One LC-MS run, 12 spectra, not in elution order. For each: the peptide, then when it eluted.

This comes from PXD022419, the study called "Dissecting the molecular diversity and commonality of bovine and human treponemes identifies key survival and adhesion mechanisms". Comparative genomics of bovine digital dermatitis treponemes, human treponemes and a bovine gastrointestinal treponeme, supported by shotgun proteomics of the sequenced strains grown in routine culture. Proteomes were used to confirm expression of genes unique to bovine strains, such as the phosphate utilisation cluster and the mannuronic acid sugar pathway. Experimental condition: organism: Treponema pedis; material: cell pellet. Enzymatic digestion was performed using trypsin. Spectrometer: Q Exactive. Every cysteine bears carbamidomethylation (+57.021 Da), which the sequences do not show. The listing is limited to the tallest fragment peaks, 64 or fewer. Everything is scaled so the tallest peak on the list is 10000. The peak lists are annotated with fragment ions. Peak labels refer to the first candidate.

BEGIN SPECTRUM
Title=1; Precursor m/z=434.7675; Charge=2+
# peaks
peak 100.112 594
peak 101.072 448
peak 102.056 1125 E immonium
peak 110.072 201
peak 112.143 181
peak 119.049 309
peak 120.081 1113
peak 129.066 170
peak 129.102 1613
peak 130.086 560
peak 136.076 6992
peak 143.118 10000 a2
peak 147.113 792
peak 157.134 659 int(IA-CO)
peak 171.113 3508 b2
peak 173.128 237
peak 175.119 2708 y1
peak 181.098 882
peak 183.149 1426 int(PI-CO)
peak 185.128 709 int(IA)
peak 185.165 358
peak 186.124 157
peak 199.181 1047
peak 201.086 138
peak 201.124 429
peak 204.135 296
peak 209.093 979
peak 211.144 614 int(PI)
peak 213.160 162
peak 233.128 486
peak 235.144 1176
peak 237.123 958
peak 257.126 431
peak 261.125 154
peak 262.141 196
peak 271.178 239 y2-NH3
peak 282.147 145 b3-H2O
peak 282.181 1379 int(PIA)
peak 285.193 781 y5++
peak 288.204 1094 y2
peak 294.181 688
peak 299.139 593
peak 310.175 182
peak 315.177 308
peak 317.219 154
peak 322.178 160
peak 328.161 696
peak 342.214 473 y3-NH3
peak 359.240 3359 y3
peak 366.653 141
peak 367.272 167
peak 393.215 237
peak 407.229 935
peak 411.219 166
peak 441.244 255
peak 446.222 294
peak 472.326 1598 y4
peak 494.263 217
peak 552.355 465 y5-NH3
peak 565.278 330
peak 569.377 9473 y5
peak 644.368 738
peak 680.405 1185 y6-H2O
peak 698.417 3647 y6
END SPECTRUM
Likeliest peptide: AVEPIAIR
Posterior probability: 0.99
Recorded at 33.1 min

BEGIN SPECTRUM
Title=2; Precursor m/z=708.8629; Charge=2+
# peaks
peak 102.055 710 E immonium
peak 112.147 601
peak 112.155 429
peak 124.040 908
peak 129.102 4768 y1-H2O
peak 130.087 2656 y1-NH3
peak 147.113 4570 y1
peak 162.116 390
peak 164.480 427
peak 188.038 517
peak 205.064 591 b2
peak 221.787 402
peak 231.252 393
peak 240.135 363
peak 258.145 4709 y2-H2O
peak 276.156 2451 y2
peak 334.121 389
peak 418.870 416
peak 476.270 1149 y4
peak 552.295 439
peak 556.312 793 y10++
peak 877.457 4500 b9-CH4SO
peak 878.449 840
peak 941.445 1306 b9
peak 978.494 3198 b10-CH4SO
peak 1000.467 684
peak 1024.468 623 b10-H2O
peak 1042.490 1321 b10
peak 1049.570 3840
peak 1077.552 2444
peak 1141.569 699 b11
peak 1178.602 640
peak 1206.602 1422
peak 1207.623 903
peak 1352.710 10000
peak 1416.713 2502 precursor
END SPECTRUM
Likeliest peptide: GM[Oxidation]TGPRPLDTVEK
Posterior probability: 0.99
Recorded at 30.5 min

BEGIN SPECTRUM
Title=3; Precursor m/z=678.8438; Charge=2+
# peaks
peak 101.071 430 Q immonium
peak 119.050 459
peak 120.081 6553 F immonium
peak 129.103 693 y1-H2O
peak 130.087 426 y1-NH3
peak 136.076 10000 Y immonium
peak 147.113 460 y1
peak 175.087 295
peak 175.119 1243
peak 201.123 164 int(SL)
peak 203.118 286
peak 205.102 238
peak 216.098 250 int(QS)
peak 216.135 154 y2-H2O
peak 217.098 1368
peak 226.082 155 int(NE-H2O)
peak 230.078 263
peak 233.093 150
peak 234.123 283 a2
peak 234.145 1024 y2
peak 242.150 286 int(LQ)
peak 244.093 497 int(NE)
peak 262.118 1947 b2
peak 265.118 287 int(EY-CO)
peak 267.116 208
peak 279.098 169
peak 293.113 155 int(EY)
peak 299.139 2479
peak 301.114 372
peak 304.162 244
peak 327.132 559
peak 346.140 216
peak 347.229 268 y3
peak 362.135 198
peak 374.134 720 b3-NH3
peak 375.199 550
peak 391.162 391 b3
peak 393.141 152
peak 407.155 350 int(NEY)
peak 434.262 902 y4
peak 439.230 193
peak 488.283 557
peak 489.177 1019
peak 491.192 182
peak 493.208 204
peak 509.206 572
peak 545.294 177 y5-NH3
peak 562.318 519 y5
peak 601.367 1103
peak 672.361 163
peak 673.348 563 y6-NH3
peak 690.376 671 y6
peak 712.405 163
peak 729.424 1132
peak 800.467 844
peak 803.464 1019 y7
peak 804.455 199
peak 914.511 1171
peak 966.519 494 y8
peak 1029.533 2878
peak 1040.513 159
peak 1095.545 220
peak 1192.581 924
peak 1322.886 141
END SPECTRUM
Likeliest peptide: FNEYLQQSLSK
Posterior probability: 0.99
Likely co-fragmented peptide: YYDNAQLLAER, charge 2, m/z 678.33; its peaks: y1 175.119, y2 304.162, b2 327.132, y3 375.199, y4 488.283, y5 601.367, y6 729.424, y7 800.467, y8 914.511, y9 1029.533
Recorded at 39.9 min

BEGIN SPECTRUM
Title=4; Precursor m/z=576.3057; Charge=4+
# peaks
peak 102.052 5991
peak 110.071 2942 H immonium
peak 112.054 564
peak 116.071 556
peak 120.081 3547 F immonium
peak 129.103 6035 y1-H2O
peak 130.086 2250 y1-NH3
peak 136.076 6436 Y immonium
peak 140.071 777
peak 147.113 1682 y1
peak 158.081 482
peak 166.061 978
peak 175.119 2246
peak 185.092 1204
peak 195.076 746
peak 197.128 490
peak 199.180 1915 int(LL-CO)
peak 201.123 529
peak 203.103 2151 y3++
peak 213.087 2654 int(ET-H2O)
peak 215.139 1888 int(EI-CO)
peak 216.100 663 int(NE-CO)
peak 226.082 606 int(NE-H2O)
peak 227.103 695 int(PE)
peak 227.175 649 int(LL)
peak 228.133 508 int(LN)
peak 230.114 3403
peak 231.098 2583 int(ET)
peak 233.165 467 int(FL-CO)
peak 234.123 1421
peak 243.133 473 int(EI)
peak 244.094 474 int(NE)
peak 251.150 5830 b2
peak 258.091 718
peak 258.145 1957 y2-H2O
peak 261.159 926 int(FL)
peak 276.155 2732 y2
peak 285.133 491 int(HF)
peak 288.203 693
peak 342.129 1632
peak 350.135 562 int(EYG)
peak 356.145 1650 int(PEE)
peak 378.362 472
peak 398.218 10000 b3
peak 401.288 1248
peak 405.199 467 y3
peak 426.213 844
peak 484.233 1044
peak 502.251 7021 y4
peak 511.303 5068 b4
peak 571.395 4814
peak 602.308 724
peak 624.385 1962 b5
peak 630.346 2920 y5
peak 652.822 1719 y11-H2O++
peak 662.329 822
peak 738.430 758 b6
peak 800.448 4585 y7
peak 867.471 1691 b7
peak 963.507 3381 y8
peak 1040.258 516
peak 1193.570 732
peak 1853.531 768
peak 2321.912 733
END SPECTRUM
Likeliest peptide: LHFLLNEIETEYGIKPEEK
Posterior probability: 0.99
Recorded at 58.5 min

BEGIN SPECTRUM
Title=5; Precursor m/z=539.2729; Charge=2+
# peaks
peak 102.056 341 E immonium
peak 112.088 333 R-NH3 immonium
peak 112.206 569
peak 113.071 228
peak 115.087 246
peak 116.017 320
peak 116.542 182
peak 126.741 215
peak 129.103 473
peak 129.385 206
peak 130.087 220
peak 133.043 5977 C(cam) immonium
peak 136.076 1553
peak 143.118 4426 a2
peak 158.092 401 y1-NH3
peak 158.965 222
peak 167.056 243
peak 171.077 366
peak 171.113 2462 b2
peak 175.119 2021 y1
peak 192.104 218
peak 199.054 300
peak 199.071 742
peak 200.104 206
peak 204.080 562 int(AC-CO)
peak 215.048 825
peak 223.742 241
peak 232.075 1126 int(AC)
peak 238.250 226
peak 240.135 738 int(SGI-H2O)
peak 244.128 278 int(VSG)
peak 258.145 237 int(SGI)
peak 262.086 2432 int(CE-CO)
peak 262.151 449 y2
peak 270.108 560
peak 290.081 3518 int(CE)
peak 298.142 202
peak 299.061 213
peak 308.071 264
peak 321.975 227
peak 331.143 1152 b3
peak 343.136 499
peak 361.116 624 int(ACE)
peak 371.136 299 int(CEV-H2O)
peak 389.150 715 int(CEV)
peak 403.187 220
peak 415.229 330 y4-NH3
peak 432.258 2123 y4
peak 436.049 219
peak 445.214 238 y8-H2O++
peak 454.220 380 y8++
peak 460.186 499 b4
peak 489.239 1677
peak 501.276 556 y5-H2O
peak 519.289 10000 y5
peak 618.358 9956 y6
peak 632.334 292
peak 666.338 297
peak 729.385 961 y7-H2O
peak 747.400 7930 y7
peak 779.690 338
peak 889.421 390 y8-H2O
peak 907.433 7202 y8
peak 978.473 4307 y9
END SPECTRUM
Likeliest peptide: VACEVSGISR
Posterior probability: 0.99
Recorded at 25.5 min

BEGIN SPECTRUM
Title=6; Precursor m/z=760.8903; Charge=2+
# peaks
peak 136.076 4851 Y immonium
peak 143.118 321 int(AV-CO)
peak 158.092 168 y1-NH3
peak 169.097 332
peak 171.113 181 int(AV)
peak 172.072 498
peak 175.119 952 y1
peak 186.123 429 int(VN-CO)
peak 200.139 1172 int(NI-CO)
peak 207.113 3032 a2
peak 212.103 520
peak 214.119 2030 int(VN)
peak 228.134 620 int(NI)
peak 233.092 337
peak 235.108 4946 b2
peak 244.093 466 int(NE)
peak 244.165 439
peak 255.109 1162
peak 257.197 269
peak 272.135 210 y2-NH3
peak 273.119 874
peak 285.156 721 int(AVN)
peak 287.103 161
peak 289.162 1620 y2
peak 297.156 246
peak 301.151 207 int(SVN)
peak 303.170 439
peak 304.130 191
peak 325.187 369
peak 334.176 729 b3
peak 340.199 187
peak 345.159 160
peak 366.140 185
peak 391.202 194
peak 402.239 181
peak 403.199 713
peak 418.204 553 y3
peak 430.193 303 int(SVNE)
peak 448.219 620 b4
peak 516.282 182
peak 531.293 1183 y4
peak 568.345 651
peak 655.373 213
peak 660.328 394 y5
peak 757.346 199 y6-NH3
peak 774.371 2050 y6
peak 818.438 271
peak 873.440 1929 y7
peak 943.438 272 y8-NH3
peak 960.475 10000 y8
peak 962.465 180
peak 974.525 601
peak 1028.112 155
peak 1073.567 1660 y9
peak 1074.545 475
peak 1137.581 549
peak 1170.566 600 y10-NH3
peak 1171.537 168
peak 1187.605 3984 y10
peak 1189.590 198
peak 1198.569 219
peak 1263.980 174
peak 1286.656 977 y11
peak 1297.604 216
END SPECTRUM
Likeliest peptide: YAVNISVNEIENR
Posterior probability: 0.99
Recorded at 45.9 min

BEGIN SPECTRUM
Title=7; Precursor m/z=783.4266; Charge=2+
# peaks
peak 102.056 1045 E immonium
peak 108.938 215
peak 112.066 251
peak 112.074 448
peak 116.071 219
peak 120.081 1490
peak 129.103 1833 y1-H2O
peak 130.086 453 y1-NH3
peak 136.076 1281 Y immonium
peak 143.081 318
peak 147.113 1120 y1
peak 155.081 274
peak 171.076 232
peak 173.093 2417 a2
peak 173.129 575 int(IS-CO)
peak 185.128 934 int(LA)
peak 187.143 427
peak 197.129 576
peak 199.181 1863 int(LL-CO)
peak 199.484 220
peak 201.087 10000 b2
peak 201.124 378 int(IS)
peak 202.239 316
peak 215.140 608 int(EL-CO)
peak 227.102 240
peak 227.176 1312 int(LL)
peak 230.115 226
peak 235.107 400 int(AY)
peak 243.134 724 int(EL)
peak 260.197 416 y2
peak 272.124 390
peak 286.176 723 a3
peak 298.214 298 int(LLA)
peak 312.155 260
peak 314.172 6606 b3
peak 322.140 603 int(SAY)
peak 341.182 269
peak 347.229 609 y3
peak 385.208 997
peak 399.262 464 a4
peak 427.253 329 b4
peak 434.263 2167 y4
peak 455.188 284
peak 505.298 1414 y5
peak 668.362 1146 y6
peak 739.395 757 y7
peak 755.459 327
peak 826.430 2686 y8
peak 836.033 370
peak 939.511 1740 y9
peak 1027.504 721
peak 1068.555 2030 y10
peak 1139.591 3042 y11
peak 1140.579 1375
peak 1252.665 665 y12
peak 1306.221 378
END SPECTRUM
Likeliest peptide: AELLAEISAYASSIK
Posterior probability: 0.99
Recorded at 67.7 min

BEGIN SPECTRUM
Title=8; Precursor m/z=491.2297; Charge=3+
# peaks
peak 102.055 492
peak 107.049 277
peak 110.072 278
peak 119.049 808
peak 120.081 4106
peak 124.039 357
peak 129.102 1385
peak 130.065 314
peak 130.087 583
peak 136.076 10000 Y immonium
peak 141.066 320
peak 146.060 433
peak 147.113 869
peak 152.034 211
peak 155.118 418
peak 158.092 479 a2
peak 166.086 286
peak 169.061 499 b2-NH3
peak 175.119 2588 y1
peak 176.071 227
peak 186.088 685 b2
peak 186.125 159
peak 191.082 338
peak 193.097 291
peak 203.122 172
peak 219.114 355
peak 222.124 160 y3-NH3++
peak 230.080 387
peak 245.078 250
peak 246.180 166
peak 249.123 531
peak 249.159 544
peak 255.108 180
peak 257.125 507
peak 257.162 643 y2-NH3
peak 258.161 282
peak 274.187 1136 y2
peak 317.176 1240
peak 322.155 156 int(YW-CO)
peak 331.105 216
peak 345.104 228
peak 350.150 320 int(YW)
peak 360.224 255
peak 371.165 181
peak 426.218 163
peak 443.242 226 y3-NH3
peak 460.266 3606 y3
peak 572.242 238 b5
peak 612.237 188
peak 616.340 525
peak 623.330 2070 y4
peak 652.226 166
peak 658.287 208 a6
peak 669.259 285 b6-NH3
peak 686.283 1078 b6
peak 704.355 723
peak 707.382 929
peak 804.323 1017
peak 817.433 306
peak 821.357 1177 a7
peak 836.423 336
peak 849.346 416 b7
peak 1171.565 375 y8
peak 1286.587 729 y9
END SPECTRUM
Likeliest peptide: GQDRDNYYWVR
Posterior probability: 0.99
Recorded at 34.2 min

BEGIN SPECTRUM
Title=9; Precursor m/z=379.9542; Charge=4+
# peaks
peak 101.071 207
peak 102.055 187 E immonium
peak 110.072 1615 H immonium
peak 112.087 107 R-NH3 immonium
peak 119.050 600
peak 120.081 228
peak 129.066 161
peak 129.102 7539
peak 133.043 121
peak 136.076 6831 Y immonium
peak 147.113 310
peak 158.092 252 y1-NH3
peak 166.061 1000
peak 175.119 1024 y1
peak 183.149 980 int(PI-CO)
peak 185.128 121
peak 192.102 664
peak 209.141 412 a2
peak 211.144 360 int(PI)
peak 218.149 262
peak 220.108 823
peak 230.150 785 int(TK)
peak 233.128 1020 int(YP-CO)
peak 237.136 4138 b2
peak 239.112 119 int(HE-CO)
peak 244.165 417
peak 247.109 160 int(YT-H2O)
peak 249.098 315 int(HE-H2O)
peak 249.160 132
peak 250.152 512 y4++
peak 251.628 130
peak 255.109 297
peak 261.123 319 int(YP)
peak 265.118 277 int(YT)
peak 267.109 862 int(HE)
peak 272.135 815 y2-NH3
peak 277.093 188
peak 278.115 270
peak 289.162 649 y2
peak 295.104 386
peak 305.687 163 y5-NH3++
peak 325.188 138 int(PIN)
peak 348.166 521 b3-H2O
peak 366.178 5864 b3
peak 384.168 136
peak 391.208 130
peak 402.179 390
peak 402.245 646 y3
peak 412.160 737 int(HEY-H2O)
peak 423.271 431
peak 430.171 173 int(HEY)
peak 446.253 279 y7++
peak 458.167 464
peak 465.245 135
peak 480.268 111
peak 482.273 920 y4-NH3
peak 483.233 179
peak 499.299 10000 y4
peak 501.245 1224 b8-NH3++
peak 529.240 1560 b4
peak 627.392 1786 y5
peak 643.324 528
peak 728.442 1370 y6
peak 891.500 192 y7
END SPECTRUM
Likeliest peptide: VHEYPYTKPINR
Posterior probability: 0.99
Recorded at 28.8 min

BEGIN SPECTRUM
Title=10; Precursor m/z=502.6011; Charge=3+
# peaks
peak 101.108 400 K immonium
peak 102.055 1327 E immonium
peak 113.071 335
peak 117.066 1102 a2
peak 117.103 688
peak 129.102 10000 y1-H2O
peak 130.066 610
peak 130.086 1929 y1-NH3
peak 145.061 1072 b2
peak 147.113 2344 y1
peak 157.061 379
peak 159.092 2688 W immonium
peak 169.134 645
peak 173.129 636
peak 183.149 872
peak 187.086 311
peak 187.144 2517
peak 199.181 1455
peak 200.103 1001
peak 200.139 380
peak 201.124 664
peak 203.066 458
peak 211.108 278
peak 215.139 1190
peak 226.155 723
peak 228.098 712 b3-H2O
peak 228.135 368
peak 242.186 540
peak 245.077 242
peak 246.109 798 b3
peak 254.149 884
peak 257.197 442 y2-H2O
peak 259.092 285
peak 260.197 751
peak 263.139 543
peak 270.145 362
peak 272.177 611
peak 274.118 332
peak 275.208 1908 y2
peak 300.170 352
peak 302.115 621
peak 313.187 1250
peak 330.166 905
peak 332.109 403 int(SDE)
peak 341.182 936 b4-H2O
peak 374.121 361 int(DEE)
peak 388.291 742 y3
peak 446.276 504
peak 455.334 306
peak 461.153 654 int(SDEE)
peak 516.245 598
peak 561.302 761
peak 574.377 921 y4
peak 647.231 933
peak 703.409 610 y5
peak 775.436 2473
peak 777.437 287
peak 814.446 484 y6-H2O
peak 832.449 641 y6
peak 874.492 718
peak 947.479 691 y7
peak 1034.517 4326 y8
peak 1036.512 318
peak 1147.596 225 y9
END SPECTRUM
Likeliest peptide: SGTLISDEEWIKK
Posterior probability: 0.99
Recorded at 40.7 min

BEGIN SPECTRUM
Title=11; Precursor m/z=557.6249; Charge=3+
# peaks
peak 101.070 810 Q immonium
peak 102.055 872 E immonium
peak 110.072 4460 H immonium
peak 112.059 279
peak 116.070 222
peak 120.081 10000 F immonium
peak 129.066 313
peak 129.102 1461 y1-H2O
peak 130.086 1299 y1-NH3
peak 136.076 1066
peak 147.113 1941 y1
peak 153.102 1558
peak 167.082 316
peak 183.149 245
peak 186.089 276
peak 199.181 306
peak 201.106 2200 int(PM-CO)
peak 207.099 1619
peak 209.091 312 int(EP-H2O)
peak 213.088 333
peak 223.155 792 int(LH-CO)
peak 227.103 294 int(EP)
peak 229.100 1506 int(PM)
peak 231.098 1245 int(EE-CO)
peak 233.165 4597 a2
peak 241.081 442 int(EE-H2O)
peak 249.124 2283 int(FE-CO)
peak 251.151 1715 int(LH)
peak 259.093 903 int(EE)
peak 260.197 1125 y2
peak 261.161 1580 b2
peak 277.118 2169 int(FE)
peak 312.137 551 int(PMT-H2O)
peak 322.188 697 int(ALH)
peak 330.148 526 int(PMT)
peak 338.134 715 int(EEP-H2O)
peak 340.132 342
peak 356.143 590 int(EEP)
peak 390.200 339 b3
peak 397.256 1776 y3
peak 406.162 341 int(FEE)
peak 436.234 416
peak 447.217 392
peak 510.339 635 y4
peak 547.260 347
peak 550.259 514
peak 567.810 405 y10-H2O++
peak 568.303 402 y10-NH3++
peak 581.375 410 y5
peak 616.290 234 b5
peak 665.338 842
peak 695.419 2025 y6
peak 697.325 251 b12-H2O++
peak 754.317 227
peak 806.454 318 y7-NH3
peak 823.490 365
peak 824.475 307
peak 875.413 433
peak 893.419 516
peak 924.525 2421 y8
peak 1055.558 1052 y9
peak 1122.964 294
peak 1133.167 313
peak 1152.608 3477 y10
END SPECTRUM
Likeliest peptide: IFEEPMTQNALHIK
Posterior probability: 0.99
Recorded at 44.5 min

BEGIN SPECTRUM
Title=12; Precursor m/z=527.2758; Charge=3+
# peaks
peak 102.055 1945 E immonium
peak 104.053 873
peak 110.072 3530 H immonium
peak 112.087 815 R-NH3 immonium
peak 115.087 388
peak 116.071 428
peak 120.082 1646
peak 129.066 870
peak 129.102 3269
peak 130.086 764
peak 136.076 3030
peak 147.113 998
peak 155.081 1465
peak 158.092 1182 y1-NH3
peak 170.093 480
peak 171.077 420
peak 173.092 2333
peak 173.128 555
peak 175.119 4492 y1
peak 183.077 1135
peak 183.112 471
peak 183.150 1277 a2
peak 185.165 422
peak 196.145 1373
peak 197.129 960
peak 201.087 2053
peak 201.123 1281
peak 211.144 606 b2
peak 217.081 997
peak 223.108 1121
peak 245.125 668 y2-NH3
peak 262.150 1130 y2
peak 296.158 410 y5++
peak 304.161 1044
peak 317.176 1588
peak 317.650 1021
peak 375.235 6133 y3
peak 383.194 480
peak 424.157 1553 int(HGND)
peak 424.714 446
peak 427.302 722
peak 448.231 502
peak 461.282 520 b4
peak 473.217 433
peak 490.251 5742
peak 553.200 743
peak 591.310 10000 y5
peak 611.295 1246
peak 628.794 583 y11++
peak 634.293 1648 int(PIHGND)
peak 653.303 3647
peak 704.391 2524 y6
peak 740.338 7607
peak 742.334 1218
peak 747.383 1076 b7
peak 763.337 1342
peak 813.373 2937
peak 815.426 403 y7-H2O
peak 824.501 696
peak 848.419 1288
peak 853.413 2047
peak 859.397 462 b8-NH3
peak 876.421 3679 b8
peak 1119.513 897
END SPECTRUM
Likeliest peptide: LPIHGNDEITDLSR
Posterior probability: 0.99
Recorded at 39.3 min